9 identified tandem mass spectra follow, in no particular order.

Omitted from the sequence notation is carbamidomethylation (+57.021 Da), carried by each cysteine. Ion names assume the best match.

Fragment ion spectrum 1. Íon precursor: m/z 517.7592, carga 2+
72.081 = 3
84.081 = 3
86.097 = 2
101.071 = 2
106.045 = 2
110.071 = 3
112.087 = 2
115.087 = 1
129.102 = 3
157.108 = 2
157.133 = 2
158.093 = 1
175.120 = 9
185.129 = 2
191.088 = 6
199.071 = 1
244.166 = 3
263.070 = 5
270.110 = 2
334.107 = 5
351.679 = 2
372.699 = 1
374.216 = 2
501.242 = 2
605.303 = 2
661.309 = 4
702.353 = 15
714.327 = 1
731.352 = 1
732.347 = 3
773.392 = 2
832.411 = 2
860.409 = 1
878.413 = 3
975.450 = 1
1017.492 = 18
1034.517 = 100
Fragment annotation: 175.120: y1 +R, 374.216: y3 +AQ, 731.352: y7, 878.413: y8 +F, 661.309: b6, 732.347: b7 +A, 860.409: b8 +Q, 157.108: y1-H2O, 158.093: y1-NH3, 714.327: b7-H2O, 832.411: a8, 1034.517: precursor, 101.071: imm(Q), 112.087: imm(R-NH3)
Rank 1: RFNGGEAQR [0.90]
Molecular formula: C42H67N17O14
Calculated mass: 1033.5053 Da
Intensity explained: 61%
Bond coverage: 5 of 8
Organism: Streptomyces rimosus
Measured neutral mass: 1033.504 Da

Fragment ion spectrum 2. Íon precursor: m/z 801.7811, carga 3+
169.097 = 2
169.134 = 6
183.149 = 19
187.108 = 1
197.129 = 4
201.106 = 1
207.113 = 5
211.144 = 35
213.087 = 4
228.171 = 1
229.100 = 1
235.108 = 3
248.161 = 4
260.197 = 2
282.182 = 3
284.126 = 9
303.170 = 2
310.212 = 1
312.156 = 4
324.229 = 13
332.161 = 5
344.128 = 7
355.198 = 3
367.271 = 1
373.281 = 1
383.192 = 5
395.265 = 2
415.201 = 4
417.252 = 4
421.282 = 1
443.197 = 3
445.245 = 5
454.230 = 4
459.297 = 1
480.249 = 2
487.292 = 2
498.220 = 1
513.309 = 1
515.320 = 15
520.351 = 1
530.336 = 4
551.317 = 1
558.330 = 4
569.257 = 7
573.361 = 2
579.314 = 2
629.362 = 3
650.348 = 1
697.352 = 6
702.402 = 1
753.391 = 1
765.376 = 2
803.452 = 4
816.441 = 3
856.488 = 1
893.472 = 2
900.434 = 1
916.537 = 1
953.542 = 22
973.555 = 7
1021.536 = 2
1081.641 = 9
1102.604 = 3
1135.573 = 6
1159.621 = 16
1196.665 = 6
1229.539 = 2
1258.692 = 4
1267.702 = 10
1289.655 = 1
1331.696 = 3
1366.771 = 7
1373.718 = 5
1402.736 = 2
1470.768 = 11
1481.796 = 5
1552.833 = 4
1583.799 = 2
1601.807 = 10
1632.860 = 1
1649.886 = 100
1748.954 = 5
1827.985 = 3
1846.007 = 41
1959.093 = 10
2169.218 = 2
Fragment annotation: 248.161: y2 +TK, 515.320: y5 +PGL, 629.362: y6 +N, 856.488: y8 +NL, 953.542: y9 +P, 1081.641: y10 +K, 1196.665: y11 +D, 1267.702: y12 +A, 1366.771: y13 +V, 1481.796: y14 +D, 1552.833: y15 +A, 1649.886: y16 +P, 1748.954: y17 +V, 1846.007: y18 +P, 1959.093: y19 +L, 2169.218: y21 +PL, 235.108: b2 +YA, 332.161: b3 +P, 445.245: b4 +L, 558.330: b5 +L, 1632.860: y16-NH3, 816.441: y16-H2O²⁺, 1827.985: y18-H2O, 207.113: a2, 417.252: a4, 530.336: a5, 169.097: int. AP, 169.134: int. PV-CO, 183.149: int. PL-CO, 197.129: int. PV, 211.144: int. PL, 282.182: int. APL, 284.126: int. PAD, 310.212: int. LPV, 324.229: int. PLL, 383.192: int. VPAD, 395.265: int. APLL, 421.282: int. PLLP, 454.230: int. PADVA, 480.249: int. PVPAD, 520.351: int. PLLPV, 569.257: int. PADVAD, 579.314: int. PVPADV
Rank 1: YAPLLPVPADVADKPNLNPGLTK [0.99]
Molecular formula: C111H179N27O32
Calculated mass: 2402.3209 Da
Intensity explained: 74%
Bond coverage: 17 of 22
Organism: Streptomyces rimosus
Measured neutral mass: 2402.321 Da

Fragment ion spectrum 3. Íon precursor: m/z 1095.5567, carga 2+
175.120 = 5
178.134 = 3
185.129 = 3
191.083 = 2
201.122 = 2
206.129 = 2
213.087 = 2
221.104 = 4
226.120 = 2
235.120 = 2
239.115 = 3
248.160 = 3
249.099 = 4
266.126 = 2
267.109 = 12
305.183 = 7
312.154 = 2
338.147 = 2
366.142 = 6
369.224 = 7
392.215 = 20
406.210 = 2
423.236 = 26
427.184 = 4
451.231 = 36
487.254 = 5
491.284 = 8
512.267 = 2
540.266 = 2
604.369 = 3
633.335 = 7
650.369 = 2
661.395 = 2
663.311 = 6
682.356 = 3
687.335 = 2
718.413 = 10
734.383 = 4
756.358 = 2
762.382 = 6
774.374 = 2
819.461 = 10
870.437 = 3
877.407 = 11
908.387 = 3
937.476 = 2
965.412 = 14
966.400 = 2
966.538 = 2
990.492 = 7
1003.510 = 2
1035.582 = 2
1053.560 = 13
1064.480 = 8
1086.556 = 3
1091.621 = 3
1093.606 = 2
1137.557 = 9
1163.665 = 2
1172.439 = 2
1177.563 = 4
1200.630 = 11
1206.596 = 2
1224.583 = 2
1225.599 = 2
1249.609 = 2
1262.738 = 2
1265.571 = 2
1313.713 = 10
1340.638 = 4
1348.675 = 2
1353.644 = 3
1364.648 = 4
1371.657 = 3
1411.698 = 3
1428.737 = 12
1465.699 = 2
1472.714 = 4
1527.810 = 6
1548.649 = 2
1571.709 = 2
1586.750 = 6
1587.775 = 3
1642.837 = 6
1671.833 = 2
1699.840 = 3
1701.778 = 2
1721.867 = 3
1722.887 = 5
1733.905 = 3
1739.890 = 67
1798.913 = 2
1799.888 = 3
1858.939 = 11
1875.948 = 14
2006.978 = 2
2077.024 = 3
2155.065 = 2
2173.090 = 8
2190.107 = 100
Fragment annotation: 248.160: y2 +TK, 305.183: y3 +G, 392.215: y4 +S, 491.284: y5 +V, 604.369: y6 +L, 661.395: y7 +G, 718.413: y8 +G, 819.461: y9 +T, 966.538: y10 +F, 1053.560: y11 +S, 1200.630: y12 +F, 1313.713: y13 +L, 1428.737: y14 +D, 1527.810: y15 +V, 1642.837: y16 +D, 1739.890: y17 +P, 1003.510: y19²⁺ +EH, 2077.024: y20 +A, 185.129: b2 +LA, 451.231: b4 +EH, 663.311: b6 +PD, 762.382: b7 +V, 877.407: b8 +D, 990.492: b9 +L, 1137.557: b10 +F, 1224.583: b11 +S, 1371.657: b12 +F, 1472.714: b13 +T, 1586.750: b15 +GG, 1699.840: b16 +L, 1798.913: b17 +V, 1411.698: y14-NH3, 1721.867: y17-H2O, 1858.939: y18-H2O, 1206.596: b11-H2O, 1353.644: b12-H2O, 756.358: b14-H2O²⁺, 423.236: a4, 734.383: a7, 1671.833: a16, 1086.556: precursor-H2O²⁺, 2190.107: precursor, 213.087: int. PD, 235.120: int. HP, 239.115: int. EH-CO, 249.099: int. EH-H2O, 267.109: int. EH, 312.154: int. PDV, 338.147: int. AEH, 427.184: int. PDVD, 540.266: int. PDVDL, 687.335: int. PDVDLF
Rank 1: LAEHPDVDLFSFTGGLVSGTK [0.99]
Molecular formula: C99H152N24O32
Calculated mass: 2189.1004 Da
Intensity explained: 74%
Bond coverage: 18 of 20
Organism: Streptomyces rimosus
Measured neutral mass: 2189.099 Da

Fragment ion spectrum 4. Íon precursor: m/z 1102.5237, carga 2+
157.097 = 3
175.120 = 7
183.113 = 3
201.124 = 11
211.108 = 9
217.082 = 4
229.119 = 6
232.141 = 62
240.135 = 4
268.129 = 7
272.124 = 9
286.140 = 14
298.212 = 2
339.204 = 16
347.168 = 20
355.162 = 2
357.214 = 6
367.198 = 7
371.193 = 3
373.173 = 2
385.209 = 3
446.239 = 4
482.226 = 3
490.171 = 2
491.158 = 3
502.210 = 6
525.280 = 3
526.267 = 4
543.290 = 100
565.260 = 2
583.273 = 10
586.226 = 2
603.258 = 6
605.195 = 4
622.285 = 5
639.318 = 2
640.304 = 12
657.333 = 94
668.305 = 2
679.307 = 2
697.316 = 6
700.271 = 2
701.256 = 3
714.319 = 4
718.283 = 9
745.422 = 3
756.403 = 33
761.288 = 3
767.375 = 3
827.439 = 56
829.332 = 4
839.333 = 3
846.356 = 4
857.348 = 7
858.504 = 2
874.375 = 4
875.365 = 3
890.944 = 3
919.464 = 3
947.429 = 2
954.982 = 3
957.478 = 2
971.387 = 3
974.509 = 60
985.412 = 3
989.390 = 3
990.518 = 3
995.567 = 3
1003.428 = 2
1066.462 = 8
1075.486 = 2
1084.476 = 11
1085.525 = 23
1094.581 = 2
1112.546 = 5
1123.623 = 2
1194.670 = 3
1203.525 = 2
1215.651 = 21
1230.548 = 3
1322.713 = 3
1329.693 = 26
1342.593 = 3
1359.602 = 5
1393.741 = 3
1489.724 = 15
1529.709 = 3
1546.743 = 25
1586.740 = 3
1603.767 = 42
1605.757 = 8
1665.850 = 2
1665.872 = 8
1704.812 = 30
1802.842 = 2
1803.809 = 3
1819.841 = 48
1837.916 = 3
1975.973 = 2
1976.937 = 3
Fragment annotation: 175.120: y1 +R, 232.141: y2 +G, 347.168: y3 +D, 446.239: y4 +V, 543.290: y5 +P, 657.333: y6 +N, 756.403: y7 +V, 827.439: y8 +A, 974.509: y9 +F, 1215.651: y11 +IQ, 1329.693: y12 +N, 1489.724: y13 +C, 1546.743: y14 +G, 1603.767: y15 +G, 1704.812: y16 +T, 1819.841: y17 +D, 229.119: b2 +EV, 286.140: b3 +G, 385.209: b4 +V, 875.365: b9, 1230.548: b12 +NIQ, 525.280: y5-H2O, 526.267: y5-NH3, 639.318: y6-H2O, 957.478: y9-NH3, 1586.740: y15-NH3, 211.108: b2-H2O, 268.129: b3-H2O, 367.198: b4-H2O, 482.226: b5-H2O, 583.273: b6-H2O, 697.316: b8-H2O, 857.348: b9-H2O, 971.387: b10-H2O, 1084.476: b11-H2O, 1359.602: b13-H2O, 1529.709: b15-H2O, 201.124: a2, 357.214: a4, 157.097: int. VG, 217.082: int. DT, 272.124: int. GVD, 371.193: int. VGVD, 373.173: int. GVDT
Rank 1: EVGVDTGGCNIQFAVNPVDGR [0.99]
Molecular formula: C92H146N28O33S
Calculated mass: 2203.0328 Da
Intensity explained: 78%
Bond coverage: 18 of 20
Organism: Streptomyces rimosus
Measured neutral mass: 2203.033 Da

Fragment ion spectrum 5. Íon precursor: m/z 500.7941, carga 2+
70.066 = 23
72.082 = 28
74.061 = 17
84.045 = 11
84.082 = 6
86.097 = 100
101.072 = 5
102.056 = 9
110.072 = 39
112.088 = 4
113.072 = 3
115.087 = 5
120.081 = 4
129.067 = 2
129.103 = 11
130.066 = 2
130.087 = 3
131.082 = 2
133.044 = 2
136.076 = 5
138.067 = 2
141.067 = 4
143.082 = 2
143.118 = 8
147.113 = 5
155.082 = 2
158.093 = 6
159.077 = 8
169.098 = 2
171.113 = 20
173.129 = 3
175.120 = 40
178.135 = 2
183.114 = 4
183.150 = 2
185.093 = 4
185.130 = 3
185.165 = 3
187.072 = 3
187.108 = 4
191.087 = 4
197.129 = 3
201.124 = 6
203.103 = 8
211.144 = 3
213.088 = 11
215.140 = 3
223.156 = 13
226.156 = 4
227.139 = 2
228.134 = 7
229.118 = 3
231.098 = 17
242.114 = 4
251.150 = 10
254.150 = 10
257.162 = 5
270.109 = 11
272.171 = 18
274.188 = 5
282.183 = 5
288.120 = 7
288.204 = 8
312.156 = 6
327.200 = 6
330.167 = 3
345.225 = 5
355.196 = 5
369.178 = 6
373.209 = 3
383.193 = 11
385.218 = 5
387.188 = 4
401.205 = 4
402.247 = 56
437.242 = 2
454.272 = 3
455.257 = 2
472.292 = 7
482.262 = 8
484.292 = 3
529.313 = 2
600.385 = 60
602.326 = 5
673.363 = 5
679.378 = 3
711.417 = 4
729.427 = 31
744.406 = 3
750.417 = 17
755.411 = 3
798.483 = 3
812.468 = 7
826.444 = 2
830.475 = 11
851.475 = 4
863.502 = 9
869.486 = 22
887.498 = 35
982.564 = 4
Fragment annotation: 175.120: y1 +R, 274.188: y2 +V, 345.225: y3 +A, 402.247: y4 +G, 600.385: y6 +VV, 729.427: y7 +E, 830.475: y8 +T, 887.498: y9 +G, 171.113: b2 +LG, 401.205: b4 +TE, 158.093: y1-NH3, 257.162: y2-NH3, 385.218: y4-NH3, 484.292: y5-NH3, 711.417: y7-H2O, 812.468: y8-H2O, 869.486: y9-H2O, 254.150: b3-H2O, 383.193: b4-H2O, 482.262: b5-H2O, 143.118: a2, 373.209: a4, 101.072: int. GA-CO, 129.067: int. GA, 131.082: int. GT-CO, 141.067: int. GT-H2O, 159.077: int. GT, 201.124: int. EV-CO, 203.103: int. TE-CO, 213.088: int. TE-H2O, 228.134: int. VGA, 229.118: int. EV, 231.098: int. TE, 270.109: int. GTE-H2O, 288.120: int. GTE, 312.156: int. TEV-H2O, 330.167: int. TEV, 387.188: int. GTEV, 72.082: imm(V), 74.061: imm(T), 84.045: imm(E-H2O), 86.097: imm(L/I), 102.056: imm(E), 112.088: imm(R-NH3)
Rank 1: LGTEVVGAVR [0.99]
Molecular formula: C43H77N13O14
Calculated mass: 999.5713 Da
Intensity explained: 67%
Bond coverage: 8 of 9
Organism: Streptomyces rimosus
Measured neutral mass: 999.574 Da

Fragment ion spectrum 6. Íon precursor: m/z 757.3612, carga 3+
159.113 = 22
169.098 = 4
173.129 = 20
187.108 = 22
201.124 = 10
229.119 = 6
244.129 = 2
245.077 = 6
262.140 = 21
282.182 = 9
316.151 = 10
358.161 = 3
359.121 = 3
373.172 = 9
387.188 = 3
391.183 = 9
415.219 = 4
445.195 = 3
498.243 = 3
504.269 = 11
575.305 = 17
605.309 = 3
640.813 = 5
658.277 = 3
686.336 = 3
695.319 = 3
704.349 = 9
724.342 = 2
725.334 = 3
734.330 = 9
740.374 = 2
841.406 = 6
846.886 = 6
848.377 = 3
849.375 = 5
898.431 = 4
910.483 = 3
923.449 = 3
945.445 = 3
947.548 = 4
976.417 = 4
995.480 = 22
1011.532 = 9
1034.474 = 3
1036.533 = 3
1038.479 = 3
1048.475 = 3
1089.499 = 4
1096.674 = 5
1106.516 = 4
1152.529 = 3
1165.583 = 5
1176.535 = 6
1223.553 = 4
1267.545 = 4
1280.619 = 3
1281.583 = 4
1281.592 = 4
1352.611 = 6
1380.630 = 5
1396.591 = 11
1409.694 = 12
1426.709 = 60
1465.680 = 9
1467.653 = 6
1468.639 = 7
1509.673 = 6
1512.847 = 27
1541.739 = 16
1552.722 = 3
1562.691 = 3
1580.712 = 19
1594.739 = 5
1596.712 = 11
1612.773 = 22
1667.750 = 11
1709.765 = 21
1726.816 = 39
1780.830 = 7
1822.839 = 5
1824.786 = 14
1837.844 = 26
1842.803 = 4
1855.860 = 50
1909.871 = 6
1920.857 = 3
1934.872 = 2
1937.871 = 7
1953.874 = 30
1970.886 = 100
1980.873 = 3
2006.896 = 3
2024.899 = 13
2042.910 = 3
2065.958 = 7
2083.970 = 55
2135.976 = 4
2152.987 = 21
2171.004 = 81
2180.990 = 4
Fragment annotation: 262.140: y2 +DK, 391.183: y3 +E, 504.269: y4 +L, 575.305: y5 +A, 704.349: y6 +E, 841.406: y7 +H, 898.431: y8 +G, 995.480: y9 +P, 498.243: y9²⁺, 1426.709: y12 +FRQ, 1541.739: y13 +D, 1612.773: y14 +A, 1726.816: y15 +N, 1855.860: y16 +E, 1970.886: y17 +D, 2083.970: y18 +L, 2171.004: y19 +S, 724.342: y19³⁺, 187.108: b2 +VS, 415.219: b4 +LD, 244.129: y2-H2O, 373.172: y3-H2O, 686.336: y6-H2O, 1106.516: y10-NH3, 1409.694: y12-NH3, 1837.844: y16-H2O, 1953.874: y17-NH3, 2065.958: y18-H2O, 2152.987: y19-H2O, 169.098: b2-H2O, 282.182: b3-H2O, 159.113: a2, 173.129: int. SL-CO, 201.124: int. SL, 229.119: int. LD, 245.077: int. DE, 316.151: int. SLD, 358.161: int. LDE, 359.121: int. DEN, 445.195: int. SLDE, 605.309: int. PGHEAL
Rank 1: VSLDENADFRQPGHEALEDK [0.99]
Molecular formula: C96H148N28O36
Calculated mass: 2269.0611 Da
Intensity explained: 68%
Bond coverage: 16 of 19
Organism: Streptomyces rimosus
Measured neutral mass: 2269.062 Da

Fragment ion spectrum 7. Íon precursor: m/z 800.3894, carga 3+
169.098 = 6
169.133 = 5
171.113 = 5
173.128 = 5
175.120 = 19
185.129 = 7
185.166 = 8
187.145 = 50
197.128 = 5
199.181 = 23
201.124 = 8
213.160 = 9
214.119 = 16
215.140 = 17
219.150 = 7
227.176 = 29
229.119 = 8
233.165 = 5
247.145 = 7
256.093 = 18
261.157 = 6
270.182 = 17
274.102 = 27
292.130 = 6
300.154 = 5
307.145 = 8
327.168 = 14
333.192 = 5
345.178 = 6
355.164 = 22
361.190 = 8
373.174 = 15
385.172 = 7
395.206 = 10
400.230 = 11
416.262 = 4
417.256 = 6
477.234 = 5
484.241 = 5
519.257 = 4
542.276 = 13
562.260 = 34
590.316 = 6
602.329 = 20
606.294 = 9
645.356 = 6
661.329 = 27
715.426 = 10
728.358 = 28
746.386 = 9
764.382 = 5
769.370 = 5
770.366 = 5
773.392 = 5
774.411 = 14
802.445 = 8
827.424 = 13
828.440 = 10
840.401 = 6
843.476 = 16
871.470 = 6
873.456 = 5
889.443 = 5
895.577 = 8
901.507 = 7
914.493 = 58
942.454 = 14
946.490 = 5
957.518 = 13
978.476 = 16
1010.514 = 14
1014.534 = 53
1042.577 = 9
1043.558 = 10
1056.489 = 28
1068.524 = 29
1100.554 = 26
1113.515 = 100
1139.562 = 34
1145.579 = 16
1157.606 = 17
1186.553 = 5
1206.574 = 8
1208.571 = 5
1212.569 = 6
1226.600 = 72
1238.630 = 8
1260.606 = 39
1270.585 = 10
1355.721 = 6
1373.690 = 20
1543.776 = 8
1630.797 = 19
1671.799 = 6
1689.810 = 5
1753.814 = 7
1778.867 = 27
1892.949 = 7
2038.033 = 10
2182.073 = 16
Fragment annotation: 175.120: y1 +R, 562.260: y5, 661.329: y6 +V, 774.411: y7 +I, 978.476: y9 +GM(ox), 1270.585: y11 +YE, 1753.814: y16, 270.182: b3 +GVL, 417.256: b4 +F, 645.356: b6 +VE, 1206.574: y11-CH4SO, 1689.810: y16-CH4SO, 1056.489: y19-NH3²⁺
Rank 1: GVLFVEPGTEVYEGM(ox)IVGENSR picked at isotope +1 [0.85]
Molecular formula: C105H164N26O36S
Calculated mass: 2397.1522 Da
Intensity explained: 13%
Bond coverage: 9 of 21
Measured neutral mass: 2398.146 Da (M+1 peak)

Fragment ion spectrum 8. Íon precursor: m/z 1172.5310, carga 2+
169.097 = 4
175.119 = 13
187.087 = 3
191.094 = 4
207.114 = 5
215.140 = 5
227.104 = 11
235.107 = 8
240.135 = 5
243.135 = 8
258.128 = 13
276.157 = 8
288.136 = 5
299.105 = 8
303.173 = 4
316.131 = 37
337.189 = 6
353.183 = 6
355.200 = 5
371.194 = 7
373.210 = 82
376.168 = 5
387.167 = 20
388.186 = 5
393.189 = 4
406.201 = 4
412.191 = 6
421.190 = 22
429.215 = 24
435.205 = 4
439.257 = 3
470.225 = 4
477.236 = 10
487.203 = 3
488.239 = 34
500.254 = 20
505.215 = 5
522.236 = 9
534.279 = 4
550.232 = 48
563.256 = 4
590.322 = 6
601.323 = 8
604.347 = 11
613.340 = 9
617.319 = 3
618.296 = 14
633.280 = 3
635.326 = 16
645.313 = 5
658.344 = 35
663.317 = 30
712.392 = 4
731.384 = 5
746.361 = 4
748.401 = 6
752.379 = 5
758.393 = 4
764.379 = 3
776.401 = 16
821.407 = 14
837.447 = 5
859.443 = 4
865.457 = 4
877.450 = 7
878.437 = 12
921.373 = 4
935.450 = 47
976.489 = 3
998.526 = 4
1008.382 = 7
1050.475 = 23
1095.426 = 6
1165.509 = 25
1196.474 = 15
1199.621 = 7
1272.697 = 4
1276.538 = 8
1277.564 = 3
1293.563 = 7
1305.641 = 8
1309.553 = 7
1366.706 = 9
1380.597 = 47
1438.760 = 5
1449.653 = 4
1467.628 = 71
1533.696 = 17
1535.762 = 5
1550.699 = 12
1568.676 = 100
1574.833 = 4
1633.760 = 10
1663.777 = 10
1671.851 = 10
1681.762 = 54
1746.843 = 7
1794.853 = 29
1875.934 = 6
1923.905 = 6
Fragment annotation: 276.157: y2 +EK, 373.210: y3 +P, 488.239: y4 +D, 601.323: y5 +L, 658.344: y6 +G, 821.407: y7 +Y, 878.437: y8 +G, 935.450: y9 +G, 1050.475: y10 +D, 1165.509: y11 +D, 1293.563: y12 +Q, 1380.597: y13 +S, 1467.628: y14 +S, 1568.676: y15 +T, 1681.762: y16 +L, 1794.853: y17 +L, 1923.905: y18 +E, 235.107: b2 +YA, 421.190: b3 +W, 550.232: b4 +E, 663.317: b5 +L, 776.401: b6 +L, 877.450: b7 +T, 355.200: y3-H2O, 470.225: y4-H2O, 1276.538: y12-NH3, 758.393: b6-H2O, 859.443: b7-H2O, 1277.564: b11-NH3, 207.114: a2, 522.236: a4, 635.326: a5, 748.401: a6, 215.140: int. LT, 227.104: int. PE, 243.135: int. EL, 288.136: int. WE-CO, 316.131: int. WE, 387.167: int. AWE, 429.215: int. WEL, 500.254: int. AWEL
Rank 1: YAWELLTSSQDDGGYGLDPEK [0.99]
Molecular formula: C104H150N24O38
Calculated mass: 2343.0543 Da
Intensity explained: 71%
Bond coverage: 18 of 20
Organism: Streptomyces rimosus
Measured neutral mass: 2343.047 Da

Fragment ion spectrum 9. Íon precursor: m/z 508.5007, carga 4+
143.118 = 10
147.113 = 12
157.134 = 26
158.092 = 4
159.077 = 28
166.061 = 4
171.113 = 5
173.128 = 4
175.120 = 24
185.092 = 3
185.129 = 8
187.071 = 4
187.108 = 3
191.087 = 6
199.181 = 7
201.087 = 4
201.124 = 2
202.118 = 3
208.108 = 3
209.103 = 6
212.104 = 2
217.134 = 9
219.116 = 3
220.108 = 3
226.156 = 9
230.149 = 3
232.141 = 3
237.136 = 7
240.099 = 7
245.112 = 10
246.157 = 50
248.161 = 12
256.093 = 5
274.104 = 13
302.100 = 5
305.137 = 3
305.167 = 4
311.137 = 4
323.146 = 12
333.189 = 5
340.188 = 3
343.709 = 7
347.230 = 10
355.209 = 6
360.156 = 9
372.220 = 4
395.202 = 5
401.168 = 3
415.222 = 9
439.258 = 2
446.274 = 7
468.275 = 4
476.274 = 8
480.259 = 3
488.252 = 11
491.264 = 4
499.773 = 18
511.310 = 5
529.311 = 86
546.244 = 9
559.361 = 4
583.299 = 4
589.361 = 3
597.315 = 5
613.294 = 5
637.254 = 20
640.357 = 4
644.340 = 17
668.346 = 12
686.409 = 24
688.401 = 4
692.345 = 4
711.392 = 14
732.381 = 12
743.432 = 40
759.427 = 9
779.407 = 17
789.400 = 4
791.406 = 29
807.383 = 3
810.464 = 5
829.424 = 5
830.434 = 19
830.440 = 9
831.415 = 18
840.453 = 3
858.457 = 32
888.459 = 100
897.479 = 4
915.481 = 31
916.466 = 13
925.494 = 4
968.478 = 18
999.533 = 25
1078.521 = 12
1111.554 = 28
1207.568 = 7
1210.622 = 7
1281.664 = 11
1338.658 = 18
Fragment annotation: 147.113: y1 +K, 511.310: y4 +AHR, 640.357: y5 +E, 711.392: y6 +A, 810.464: y7 +V, 925.494: y8 +D, 1111.554: y10 +GE, 1210.622: y11 +V, 1281.664: y12 +A, 209.103: b2 +HA, 323.146: b3 +N, 637.254: b6 +PCG, 305.137: b3-H2O
Rank 1: HANPCGIAVGEDVAEAHRK [0.90]
Molecular formula: C84H135N29O28S
Calculated mass: 2029.9752 Da
Intensity explained: 11%
Bond coverage: 12 of 18
Organism: Streptomyces rimosus
Measured neutral mass: 2029.974 Da

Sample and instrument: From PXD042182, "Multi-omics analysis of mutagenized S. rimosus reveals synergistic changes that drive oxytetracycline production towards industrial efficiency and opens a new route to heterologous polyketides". Organism: Streptomyces rimosus subsp. rimosus. Glass-bead lysis in ammonium bicarbonate, trifluoroethanol, DTT/iodoacetamide, trypsin digestion, SepPak cleanup; nanoLC C18 67 min gradient on Q Exactive Plus, data-dependent top 10 HCD; MaxQuant label-free quantification. Proteins were proteolysed with trypsin. Processing: isotope clusters collapsed and converted to charge 1; other peaks left as measured.